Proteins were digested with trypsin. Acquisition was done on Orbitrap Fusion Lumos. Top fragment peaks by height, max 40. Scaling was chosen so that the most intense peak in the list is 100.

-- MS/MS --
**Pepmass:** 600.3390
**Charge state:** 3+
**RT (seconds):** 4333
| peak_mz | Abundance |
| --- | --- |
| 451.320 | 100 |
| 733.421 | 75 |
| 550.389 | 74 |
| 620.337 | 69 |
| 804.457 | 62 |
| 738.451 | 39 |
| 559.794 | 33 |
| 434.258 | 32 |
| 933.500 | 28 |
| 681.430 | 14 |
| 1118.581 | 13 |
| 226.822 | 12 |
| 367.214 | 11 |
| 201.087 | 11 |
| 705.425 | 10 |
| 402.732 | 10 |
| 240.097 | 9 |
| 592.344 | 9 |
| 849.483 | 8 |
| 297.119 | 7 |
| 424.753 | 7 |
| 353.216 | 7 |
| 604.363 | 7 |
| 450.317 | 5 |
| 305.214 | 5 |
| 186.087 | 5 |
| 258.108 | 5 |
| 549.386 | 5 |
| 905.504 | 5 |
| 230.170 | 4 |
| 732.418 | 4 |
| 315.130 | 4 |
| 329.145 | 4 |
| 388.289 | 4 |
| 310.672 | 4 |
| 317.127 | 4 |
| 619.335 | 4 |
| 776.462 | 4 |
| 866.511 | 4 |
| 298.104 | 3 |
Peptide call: [TMTpro]-EWLAEQGMVK[TMTpro]
Estimated probability: 99%
Modified residues: a TMTpro tag on the N-terminus and a TMTpro tag on K10 | Elemental formula: C69[13C]14H133N15[15N]4O22S | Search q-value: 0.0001 | Precursor neutral mass: 1797.995 Da | Order not shown by the fragments: none
Assignments:
mz,ion
451.320,y1
550.389,y2
681.430,y3
738.451,y4
866.511,y5
434.258,b1
620.337,b2
733.421,b3
804.457,b4
933.500,b5
1118.581,b7
849.483,y5-NH3
592.344,a2
705.425,a3
776.462,a4
905.504,a5
186.087,internal-QG
201.087,internal-AE
240.097,internal-EQ-H2O
258.108,internal-EQ
297.119,internal-EQG-H2O
315.130,internal-EQG
317.127,internal-QGM
329.145,internal-AEQ
305.214,whole tag